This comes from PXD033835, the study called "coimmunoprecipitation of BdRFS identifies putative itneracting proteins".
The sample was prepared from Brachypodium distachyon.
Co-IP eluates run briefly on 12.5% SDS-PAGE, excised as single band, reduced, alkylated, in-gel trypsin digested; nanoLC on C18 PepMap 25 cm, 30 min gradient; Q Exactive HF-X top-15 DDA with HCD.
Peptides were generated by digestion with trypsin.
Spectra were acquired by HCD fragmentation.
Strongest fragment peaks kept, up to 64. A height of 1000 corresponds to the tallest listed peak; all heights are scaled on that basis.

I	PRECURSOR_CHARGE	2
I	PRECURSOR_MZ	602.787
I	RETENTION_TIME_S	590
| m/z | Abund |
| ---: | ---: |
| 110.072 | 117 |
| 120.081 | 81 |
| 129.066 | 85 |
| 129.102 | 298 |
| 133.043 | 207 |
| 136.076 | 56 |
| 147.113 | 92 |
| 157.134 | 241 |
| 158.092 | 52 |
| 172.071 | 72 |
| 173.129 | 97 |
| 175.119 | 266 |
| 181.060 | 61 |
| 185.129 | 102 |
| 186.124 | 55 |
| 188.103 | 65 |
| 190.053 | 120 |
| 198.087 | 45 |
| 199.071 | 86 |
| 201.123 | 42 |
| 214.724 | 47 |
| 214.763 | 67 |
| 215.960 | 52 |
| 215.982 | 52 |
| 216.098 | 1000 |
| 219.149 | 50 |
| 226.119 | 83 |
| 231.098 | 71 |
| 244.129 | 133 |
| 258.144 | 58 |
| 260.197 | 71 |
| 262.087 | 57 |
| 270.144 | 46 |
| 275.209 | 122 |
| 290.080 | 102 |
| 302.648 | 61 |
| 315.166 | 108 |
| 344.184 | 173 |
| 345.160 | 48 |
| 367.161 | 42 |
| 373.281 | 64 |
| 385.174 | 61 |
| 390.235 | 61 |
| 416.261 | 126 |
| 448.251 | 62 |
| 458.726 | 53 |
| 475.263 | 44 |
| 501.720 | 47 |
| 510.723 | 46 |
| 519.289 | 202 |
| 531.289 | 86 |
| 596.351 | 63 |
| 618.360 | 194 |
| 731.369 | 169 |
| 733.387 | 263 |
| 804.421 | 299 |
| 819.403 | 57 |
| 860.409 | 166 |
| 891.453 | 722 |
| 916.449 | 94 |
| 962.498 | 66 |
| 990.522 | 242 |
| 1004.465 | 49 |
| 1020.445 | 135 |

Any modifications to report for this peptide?
Yes, it is modified: carbamidomethylation on C3.

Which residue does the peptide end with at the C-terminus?
Arginine (R)

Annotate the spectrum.
y1+ = 175.12, y4+ = 416.26, y5+ = 531.29, y7+ = 731.37, y8+ = 860.41, y9+ = 1020.45, y9++ = 510.72, b2+ = 185.13, b3+ = 345.16, y1-NH3+ = 158.09, y9-H2O++ = 501.72, a2+ = 157.13, immonium C(cam) = 133.04

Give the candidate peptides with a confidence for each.
ALC(cam)EEADAAVR, confident, 99%

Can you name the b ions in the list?
b2 and b3.

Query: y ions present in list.
y1, y4, y5, y7, y8 and y9.

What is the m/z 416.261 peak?
It is y4+ at m/z 416.261: the last 4 residues (AAVR), charge 1+.

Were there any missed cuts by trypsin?
Count: 0.